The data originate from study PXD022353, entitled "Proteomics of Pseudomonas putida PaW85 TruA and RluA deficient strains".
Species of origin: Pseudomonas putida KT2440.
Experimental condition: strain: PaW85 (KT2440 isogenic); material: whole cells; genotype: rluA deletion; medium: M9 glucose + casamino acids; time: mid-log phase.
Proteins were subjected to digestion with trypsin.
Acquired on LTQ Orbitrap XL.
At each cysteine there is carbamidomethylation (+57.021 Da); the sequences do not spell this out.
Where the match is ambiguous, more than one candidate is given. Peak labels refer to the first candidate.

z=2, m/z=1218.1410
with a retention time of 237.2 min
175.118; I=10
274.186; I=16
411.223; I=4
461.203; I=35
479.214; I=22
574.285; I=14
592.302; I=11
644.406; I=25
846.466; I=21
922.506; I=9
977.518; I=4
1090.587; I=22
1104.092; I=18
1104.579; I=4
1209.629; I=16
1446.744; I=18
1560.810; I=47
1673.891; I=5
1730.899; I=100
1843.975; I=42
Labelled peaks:
| m/z | ion |
|---|---|
| 175.118 | y(1) |
| 274.186 | y(2) |
| 644.406 | y(5) |
| 846.466 | y(7) |
| 977.518 | y(8) |
| 1090.587 | y(9) |
| 1446.744 | y(12) |
| 1560.810 | y(13) |
| 1673.891 | y(14) |
| 1730.899 | y(15) |
| 1843.975 | y(16) |
| 922.506 | y(16)^2 |
| 1104.092 | y(19)^2 |
| 479.214 | b(4) |
| 592.302 | b(5) |
| 461.203 | b(4)-H2O |
| 574.285 | b(5)-H2O |
| 1209.629 | precursor-NH3^2 |
Possible identities:
  LDYSILGLNNLELMSDKLEVR (99%)
PTMs: none
Elemental formula: C107H179N27O35S
Error: -4.2 ppm
Share of listed intensity explained: 98%
Bond coverage: 13 of 20
Residues the ladder does not order: L1-D2, Y3-S4, N10-E12, S15-D16, K17-E19